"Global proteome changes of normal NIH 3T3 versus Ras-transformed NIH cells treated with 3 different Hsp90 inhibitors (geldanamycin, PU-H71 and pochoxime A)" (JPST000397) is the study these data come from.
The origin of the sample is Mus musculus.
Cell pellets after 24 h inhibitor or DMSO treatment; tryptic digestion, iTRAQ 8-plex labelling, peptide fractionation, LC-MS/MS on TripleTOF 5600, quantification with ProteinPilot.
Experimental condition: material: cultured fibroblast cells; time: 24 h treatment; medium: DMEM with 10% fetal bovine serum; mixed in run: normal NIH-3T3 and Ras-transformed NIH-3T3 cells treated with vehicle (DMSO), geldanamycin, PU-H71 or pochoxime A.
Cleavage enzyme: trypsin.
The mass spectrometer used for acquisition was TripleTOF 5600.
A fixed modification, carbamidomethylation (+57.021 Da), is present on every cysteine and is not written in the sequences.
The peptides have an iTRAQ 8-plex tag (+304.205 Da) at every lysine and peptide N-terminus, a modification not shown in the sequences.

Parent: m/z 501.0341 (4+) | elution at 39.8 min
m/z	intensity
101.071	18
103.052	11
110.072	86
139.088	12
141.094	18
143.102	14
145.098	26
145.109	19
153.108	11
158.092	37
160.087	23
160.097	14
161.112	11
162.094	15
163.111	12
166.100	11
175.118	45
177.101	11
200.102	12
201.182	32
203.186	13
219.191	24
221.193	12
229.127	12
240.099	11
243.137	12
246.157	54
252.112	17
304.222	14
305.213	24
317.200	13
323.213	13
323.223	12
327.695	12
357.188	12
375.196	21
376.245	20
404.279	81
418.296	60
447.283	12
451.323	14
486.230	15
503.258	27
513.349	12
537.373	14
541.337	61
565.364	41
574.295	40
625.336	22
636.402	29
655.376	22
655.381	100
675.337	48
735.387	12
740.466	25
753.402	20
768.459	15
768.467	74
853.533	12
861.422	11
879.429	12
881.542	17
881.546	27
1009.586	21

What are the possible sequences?
VHNLLQLGFTAQEAR
Assignment confidence: almost certain, 99%

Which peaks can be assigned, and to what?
{"b3": 655.38, "imm. H": 110.07, "b1": 404.28, "b4": 768.47, "b2": 541.34, "y2": 246.16, "y6": 675.34, "y1": 175.12, "y5": 574.30, "y1-NH3": 158.09, "b5": 881.55, "y4": 503.26, "a4": 740.47, "cleaved tag": 305.21, "y3": 375.20, "imm. Q": 101.07, "y4-NH3": 486.23, "y3-H2O": 357.19, "y8": 879.43, "a2": 513.35, "y2-NH3": 229.13, "int(AQ)": 200.10, "y8-H2O": 861.42}